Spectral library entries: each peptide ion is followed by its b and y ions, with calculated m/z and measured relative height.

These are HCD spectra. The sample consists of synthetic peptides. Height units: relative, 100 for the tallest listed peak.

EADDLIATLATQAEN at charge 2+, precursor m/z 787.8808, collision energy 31
133.061 100 y1
201.087 40 b2
262.103 31 y2
316.114 15 b3
333.140 33 y3
431.141 30 b4
461.199 32 y4
544.225 97 b5
562.247 38 y5
633.284 29 y6
657.309 44 b6
728.346 35 b7
746.368 26 y7
829.394 30 b8
847.416 17 y8
918.453 16 y9
942.478 12 b9
1013.515 18 b10

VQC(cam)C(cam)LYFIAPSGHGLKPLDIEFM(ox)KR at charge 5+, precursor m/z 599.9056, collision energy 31
175.119 12 y1
228.134 7 b2
388.165 6 b3
420.226 8 y6²⁺
477.739 4 y7²⁺
533.961 6 y13³⁺
548.196 15 b4
552.968 4 y14³⁺
581.979 8 y15³⁺
582.808 12 y9²⁺
597.318 9 y4
614.329 100 y16³⁺
638.008 62 y17³⁺
646.855 2 y10²⁺
661.280 23 b5
675.703 7 y18³⁺
724.726 5 y19³⁺
726.360 14 y5
731.908 8 y12²⁺
800.437 5 y13²⁺
824.343 22 b6
828.948 5 y14²⁺
839.444 8 y6
872.464 8 y15²⁺
920.991 26 y16²⁺
954.471 7 y7
956.509 15 y17²⁺
971.411 16 b7
1013.051 3 y18²⁺
1067.555 3 y8
1164.608 10 y9

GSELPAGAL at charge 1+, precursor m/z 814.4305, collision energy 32
132.102 3 y1
145.061 4 b2
260.160 3 y3
274.103 17 b3
331.198 4 y4
387.187 5 b4
428.250 100 y5
541.334 6 y6
612.299 3 b7
683.336 5 b8

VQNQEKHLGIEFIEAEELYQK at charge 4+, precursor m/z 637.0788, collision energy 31
147.113 14 y1
228.134 32 b2
275.171 17 y2
342.177 5 b3
405.206 2 y6²⁺
426.226 2 b11³⁺
438.235 42 y3
440.724 2 y7²⁺
470.236 2 b4
489.262 2 b8²⁺
517.773 11 b9²⁺
551.319 27 y4
574.315 14 b10²⁺
638.836 68 b11²⁺
680.361 39 y5
703.360 7 b18³⁺
712.370 100 b12²⁺
727.373 2 b6
768.912 28 b13²⁺
809.404 37 y6
833.433 31 b14²⁺
868.952 10 b15²⁺
880.441 42 y7
933.473 6 b16²⁺
977.516 3 b8
997.995 5 b17²⁺
1009.484 28 y8
1147.622 2 b10
1276.664 4 b11

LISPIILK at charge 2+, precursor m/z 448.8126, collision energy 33
147.113 11 y1
227.175 29 b2
260.197 17 y2
292.213 8 y5²⁺
314.207 4 b3
335.729 2 y6²⁺
373.281 26 y3
411.260 49 b4
486.365 6 y4
524.344 19 b5
583.418 24 y5
637.428 1 b6
670.450 100 y6
783.534 14 y7

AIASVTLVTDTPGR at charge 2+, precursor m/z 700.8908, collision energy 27
175.119 1 y1
185.128 32 b2
232.140 1 y2
256.166 18 b3
329.193 21 y3
343.198 15 b4
430.241 28 y4
442.266 7 b5
480.261 2 y9²⁺
543.314 11 b6
545.268 19 y5
608.830 2 y12²⁺
646.315 66 y6
656.398 6 b7
745.384 71 y7
755.466 4 b8
858.468 37 y8
959.516 100 y9
1058.584 18 y10
1072.589 1 b11
1145.616 20 y11
1216.653 24 y12

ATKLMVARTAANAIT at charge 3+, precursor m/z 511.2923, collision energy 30
120.066 47 y1
173.092 6 b2
233.150 6 y2
301.187 6 b3
414.271 13 b4
436.263 2 b8²⁺
486.787 1 b9²⁺
522.305 8 b10²⁺
545.312 5 b5
557.824 24 b11²⁺
614.845 100 b12²⁺
616.345 7 y12²⁺
644.380 4 b6
650.364 72 b13²⁺
706.906 2 b14²⁺
715.417 1 b7
871.518 2 b8
972.566 2 b9
1043.603 1 b10
1114.640 3 b11
1228.683 2 b12
1299.720 4 b13

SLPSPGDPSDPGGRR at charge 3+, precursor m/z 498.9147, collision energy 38
175.119 12 y1
201.123 4 b2
271.662 100 y5²⁺
421.217 53 y8²⁺
445.263 2 y4
478.731 1 y9²⁺
507.242 4 y10²⁺
542.316 40 y5
555.768 13 y11²⁺
599.284 4 y12²⁺
647.810 3 y13²⁺
841.427 4 y8

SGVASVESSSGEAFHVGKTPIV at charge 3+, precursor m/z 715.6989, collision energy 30
118.086 8 y1
145.061 9 b2
231.170 8 y2
244.129 100 b3
315.166 36 b4
328.223 79 y3
402.198 21 b5
429.271 19 y4
614.387 31 y6
627.846 7 y12²⁺
671.362 20 y13²⁺
713.456 15 y7
714.878 27 y14²⁺
758.394 56 y15²⁺
822.915 75 y16²⁺
850.515 17 y8
872.449 26 y17²⁺
915.965 35 y18²⁺
951.484 27 y19²⁺
997.583 12 y9
1068.620 10 y10

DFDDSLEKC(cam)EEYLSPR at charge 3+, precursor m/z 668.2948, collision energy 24
175.119 2 y1
236.648 1 y4²⁺
263.103 26 b2
272.172 9 y2
318.179 4 y5²⁺
359.204 30 y3
378.130 10 b3
472.288 31 y4
493.157 6 b4
527.237 1 y8²⁺
580.189 5 b5
591.285 11 y9²⁺
620.245 4 b10²⁺
635.351 32 y5
655.806 13 y10²⁺
684.767 7 b11²⁺
693.273 3 b6
712.348 17 y11²⁺
755.864 28 y12²⁺
764.394 15 y6
766.298 2 b12²⁺
813.377 31 y13²⁺
822.315 3 b7
870.891 100 y14²⁺
893.436 5 y7
950.410 2 b8
1053.467 5 y8
1110.441 3 b9
1181.562 2 y9
1239.483 3 b10
1368.526 8 b11
1531.589 2 b12

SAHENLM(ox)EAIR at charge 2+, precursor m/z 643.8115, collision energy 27
175.119 9 y1
288.203 2 y2
296.135 21 b3
359.240 4 y3
425.178 13 b4
488.283 3 y4
539.221 6 b5
564.777 100 y9²⁺
600.296 8 y10²⁺
635.318 43 y5
652.305 5 b6
748.402 7 y6
862.445 21 y7
991.488 28 y8
999.420 3 b9
1112.504 2 b10
1128.547 3 y9

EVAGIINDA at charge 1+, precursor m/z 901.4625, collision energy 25
229.118 3 b2
300.155 5 b3
319.125 14 y3
357.177 40 b4
432.209 33 y4
470.261 100 b5
545.293 5 y5
583.345 45 b6
602.314 12 y6
673.352 27 y7
697.388 11 b7
812.415 17 b8